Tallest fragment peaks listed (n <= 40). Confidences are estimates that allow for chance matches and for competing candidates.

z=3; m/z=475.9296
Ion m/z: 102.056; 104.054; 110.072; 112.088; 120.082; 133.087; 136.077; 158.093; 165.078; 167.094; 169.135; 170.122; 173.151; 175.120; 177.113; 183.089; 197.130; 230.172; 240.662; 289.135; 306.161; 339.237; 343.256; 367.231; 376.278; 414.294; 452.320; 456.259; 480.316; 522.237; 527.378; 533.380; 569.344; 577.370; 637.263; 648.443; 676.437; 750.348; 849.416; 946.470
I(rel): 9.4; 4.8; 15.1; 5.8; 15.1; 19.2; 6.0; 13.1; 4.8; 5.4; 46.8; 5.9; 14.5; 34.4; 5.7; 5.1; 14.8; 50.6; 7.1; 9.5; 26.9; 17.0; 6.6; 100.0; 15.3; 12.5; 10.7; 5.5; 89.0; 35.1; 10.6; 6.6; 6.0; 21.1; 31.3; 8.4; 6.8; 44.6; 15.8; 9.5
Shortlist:
1. [TMT6plex]-HIPVLDSEMR: 99%
Chemical formula: C59[13C]4H105N16[15N]O18S
Calculated monoisotopic mass: 1424.7649 Da
Error: +1.5 ppm
Matched intensity: 81%
Precursor neutral mass: 1424.767 Da
Assigned peaks: 175.120 = y(1) | 306.161 = y(2) | 522.237 = y(4) | 637.263 = y(5) | 750.348 = y(6) | 849.416 = y(7) | 946.470 = y(8) | 367.231 = b(1) | 480.316 = b(2) | 240.662 = b(2) 2+ | 577.370 = b(3) | 676.437 = b(4) | 158.093 = y(1)-NH3 | 289.135 = y(2)-NH3 | 339.237 = a(1) | 452.320 = a(2) | 648.443 = a(4) | 169.135 = int. PV-CO | 197.130 = int. PV | 102.056 = immonium E | 104.054 = immonium M | 110.072 = immonium H | 112.088 = immonium R-NH3 | 230.172 = intact tag

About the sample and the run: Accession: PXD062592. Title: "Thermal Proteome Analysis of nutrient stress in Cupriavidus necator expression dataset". Sample organism: Cupriavidus necator H16. Proteolysis was carried out with trypsin. Data were collected on Q Exactive. These are deconvoluted peaks, so an ion of higher charge, the precursor included, can appear at its 1+ m/z.